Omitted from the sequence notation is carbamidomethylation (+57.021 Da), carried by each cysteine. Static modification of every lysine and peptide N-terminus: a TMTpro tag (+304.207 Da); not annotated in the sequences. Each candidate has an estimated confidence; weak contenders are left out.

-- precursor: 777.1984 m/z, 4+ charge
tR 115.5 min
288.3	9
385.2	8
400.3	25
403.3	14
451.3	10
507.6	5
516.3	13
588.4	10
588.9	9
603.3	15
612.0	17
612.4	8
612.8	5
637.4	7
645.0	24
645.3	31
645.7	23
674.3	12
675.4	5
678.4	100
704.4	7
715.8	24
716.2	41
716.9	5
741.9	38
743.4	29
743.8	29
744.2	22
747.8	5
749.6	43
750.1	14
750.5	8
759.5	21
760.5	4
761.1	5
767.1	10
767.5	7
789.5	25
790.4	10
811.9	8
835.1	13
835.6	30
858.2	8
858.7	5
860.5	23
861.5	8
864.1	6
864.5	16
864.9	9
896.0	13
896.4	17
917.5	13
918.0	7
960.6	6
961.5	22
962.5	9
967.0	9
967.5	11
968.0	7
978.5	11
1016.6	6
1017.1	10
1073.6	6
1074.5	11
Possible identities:
  KGENIEQLLEAVVLTADASLDLR (confidence 99%)
PTMs: only the fixed ones
Theoretical neutral mass: 3104.7578 Da
Mass error: +2.1 ppm
Bonds covered: 14 of 22
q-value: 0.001
Source protein: Translation initiation factor IF-2 (infB, A0A291QGN2)
Species: Streptomyces formicae
Precursor neutral mass: 3104.764 Da
Order taken from the database: K1-I5, E6-Q7, L9-A11, L22-R23
Labelled peaks:
y7 789.5
y8 860.5
y9 961.5
y5 603.3
y3 403.3
b11++ 917.5
y4 516.3
y6 674.3
y18++ 978.5
y10 1074.5
y7 iso1 790.4
y2 288.3
y9 iso1 962.5
b12++ 967.0
y3-H2O 385.2
y8 iso1 861.5
b7++ 704.4
b14++ 1073.6
b13++ 1016.6
y6 iso1 675.4
b8++ 761.1

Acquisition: The sample comes from Streptomyces formicae. Sample conditions: material: whole-cell biomass; medium: SFM agar; time: 5 days growth. Digest: trypsin. Run on Orbitrap Eclipse, fragmented with CID. Fragments were measured at unit resolution, so match them within 0.5 m/z.